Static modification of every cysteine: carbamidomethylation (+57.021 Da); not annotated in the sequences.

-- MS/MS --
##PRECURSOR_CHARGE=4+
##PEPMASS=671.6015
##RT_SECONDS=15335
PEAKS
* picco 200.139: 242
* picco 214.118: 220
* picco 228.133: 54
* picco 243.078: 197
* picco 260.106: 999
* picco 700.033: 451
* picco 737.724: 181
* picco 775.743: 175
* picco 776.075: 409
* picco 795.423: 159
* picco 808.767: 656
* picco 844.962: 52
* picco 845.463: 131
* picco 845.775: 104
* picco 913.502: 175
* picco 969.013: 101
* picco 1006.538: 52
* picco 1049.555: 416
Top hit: MQVNISGQHVEVTQPLRDYVLEK (prob. 90%)
Error: -1.1 ppm
Share of listed intensity explained: 94%
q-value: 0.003
Protein match: Ribosome hibernation promoting factor (hpf, P0A147)
Location: 1-23
Species: Pseudomonas putida
Order not fixed by the main ion series: M1-Q2, S6-Q8, E11-K23
Fragment ions: y13++ (795.423) | y14++ (844.962) | y15++ (913.502) | y18++ (1049.555) | y18+++ (700.033) | y19+++ (737.724) | y20+++ (775.743) | y21+++ (808.767) | b2 (260.106) | y16-NH3++ (969.013) | b2-NH3 (243.078) | int(QV-CO) (200.139) | int(VN) (214.118) | int(QV) (228.133) | y20+++ M+1 (776.075)

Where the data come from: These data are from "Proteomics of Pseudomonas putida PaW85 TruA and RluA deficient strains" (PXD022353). The sample was obtained from Pseudomonas putida KT2440. Sample details: strain: PaW85 (KT2440 isogenic); material: whole cells; genotype: wild type; medium: M9 glucose + casamino acids; time: mid-log phase. Enzymatic digestion was performed using trypsin. Instrument for these spectra: LTQ Orbitrap XL.